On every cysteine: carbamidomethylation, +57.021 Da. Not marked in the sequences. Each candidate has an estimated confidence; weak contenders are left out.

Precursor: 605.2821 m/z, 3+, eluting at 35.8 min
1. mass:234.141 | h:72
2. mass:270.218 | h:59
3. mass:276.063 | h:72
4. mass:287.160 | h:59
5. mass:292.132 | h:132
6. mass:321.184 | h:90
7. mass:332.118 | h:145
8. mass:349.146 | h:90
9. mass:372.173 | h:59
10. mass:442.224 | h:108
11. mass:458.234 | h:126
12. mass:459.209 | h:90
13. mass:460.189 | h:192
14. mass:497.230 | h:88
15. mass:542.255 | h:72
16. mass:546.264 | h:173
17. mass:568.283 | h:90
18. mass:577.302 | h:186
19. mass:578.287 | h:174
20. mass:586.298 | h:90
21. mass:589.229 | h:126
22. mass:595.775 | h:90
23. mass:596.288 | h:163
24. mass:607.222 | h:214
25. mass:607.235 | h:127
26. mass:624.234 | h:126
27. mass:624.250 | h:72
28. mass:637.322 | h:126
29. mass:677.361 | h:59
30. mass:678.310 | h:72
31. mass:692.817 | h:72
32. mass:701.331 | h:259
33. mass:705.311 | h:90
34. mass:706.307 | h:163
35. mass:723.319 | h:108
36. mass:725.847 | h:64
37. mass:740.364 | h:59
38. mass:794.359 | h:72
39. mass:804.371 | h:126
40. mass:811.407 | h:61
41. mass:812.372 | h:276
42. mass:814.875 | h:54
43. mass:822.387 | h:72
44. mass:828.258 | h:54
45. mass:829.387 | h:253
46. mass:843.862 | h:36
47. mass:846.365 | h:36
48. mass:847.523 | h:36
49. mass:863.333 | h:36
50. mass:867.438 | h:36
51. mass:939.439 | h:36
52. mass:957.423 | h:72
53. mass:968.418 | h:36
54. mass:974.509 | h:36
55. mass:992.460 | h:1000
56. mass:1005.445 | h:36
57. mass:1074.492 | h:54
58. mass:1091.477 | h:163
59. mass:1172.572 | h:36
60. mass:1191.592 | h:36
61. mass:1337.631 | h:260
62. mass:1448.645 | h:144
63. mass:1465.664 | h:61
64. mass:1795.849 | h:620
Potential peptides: {"QGYQM(+15.99)VVYQDQHSSK": 0.99}
Modified residues: oxidation on M5
Molecular formula: C77H116N22O27S
Intensity explained: 56%
Bond coverage: 12 of 14
Species: Xenopus laevis
Fragment matches:
* 992.460 = y(8)
* 812.372 = y(7)-NH3
* 1337.631 = y(11)
* 701.331 = y(6)
* 829.387 = y(7)
* 607.222 = b(5)-NH3
* 460.189 = b(4)-NH3
* 546.264 = y(9)++
* 332.118 = b(3)-NH3
* 1448.645 = y(12)-NH3
* 292.132 = internal-YQ
* 458.234 = y(4)
* 804.371 = b(7)-H2O
* 723.319 = b(6)
* 321.184 = y(3)
* 349.146 = b(3)
* 459.209 = b(4)-H2O
* 568.283 = y(5)-H2O
* 586.298 = y(5)
* 705.311 = b(6)-H2O
* 234.141 = y(2)
* 624.250 = b(5)
* 822.387 = b(7)
* 1465.664 = y(12)
* 814.875 = y(13)++
* 1074.492 = y(9)-NH3
* 968.418 = b(8)-NH3
* 1172.572 = y(10)-H2O

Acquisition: Origin (species): Xenopus laevis. Experimental condition: material: chromatin immunoprecipitate from sperm nuclei replicated in egg extract; extract: formaldehyde cross-linked chromatin immunoprecipitation, in-gel tryptic digest. Peptides were produced with trypsin as the protease. The measurements were made on TripleTOF 4600.